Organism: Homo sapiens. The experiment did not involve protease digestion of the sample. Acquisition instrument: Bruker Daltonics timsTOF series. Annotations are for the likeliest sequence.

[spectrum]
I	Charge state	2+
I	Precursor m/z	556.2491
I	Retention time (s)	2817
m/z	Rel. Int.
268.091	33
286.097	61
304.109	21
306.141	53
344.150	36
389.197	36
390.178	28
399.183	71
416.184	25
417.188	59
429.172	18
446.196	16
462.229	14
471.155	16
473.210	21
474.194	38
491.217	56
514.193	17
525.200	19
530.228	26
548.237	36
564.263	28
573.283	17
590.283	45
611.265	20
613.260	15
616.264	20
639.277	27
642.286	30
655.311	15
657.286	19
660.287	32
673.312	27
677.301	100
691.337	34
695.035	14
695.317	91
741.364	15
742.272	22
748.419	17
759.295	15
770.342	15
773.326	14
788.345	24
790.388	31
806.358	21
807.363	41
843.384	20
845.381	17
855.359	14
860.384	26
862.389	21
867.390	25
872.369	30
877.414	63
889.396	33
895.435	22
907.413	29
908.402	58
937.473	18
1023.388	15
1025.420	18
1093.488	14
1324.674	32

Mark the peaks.
306.141: y2
548.237: y4
695.317: y5
895.435: y7
304.109: b3
417.188: b4
564.263: b5
806.358: b7
907.413: b8
416.184: y3-18
530.228: y4-18
677.301: y5-18
790.388: y6-18
877.414: y7-18
286.097: b3-18
399.183: b4-18
660.287: b6-18
788.345: b7-18
889.396: b8-18
389.197: a4
344.150: internal-NQT
390.178: internal-FNQ
462.229: internal-SIFN
491.217: internal-FNQT

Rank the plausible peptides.
1) DTSIFNQTW | near certain, 99%